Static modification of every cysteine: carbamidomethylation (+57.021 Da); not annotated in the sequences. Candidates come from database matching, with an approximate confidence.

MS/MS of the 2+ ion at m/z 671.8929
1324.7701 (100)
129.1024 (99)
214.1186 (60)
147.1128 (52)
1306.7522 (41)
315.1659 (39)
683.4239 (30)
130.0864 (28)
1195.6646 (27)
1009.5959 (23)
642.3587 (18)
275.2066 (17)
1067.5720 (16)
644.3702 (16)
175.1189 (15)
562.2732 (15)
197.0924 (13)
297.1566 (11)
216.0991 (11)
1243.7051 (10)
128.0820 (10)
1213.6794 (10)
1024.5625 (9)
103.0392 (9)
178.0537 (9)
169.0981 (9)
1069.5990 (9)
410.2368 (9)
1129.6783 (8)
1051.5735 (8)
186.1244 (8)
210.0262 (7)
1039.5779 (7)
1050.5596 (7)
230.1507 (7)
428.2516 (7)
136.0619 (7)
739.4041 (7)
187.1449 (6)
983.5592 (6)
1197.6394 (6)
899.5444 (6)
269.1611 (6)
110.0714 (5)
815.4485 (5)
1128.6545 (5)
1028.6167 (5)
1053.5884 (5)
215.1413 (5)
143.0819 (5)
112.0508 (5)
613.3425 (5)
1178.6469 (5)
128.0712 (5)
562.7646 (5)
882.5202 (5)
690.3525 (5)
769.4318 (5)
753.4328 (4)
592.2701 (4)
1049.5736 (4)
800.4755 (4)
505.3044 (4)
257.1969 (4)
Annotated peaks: no assignments
Peptide: unidentified

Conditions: Species in the dataset: Chlamydomonas reinhardtii and Saccharomyces cerevisiae. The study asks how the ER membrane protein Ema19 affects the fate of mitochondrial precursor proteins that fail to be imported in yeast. Digestion: trypsin. What were the spectra measured on? Q Exactive HF. The peak lists were processed by MaxQuant, which moves fragments of known charge to their 1+ m/z.